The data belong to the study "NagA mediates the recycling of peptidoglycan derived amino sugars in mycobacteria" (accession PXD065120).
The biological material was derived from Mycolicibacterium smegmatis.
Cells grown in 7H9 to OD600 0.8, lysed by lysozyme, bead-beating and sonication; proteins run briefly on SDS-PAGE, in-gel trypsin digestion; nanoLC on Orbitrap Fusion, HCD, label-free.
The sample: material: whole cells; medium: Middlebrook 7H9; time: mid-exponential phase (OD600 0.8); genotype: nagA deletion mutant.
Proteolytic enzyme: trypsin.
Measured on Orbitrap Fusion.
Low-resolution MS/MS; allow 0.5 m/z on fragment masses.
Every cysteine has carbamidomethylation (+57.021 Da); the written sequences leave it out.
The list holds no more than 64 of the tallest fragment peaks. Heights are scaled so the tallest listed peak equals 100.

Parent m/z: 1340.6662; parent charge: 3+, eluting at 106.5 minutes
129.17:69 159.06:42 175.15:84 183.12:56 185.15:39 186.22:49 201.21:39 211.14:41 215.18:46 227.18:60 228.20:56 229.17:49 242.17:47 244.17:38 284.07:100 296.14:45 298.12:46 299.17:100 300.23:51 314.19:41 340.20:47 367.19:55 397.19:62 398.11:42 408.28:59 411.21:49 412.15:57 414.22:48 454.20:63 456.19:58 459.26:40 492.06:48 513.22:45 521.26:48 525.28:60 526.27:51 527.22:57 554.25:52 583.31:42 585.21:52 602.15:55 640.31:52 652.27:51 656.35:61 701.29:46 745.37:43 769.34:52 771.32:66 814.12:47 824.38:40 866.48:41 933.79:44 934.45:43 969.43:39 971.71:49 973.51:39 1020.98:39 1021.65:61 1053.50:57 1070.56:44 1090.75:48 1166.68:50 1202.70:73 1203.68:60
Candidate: NVGHLMTNDAIVDADGNEIPEGIQDALFTSLIAMHGLK
Confidence in the match: 0.90
PTMs: none
Calculated mass: 4018.9769 Da
Intensity explained: 24%
Backbone bonds with an ion: 12 of 37
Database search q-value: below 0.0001
Observed mass: 4018.977 Da
Fragment ions:
186.22,a2
242.17,y2-H2O
299.17,y3-H2O
408.28,b4
454.20,y4
521.26,b5
585.21,y5
652.27,b6
656.35,y6
769.34,y7
969.43,y9
1020.98,y19²⁺
1053.50,b10
1070.56,y10
1166.68,b11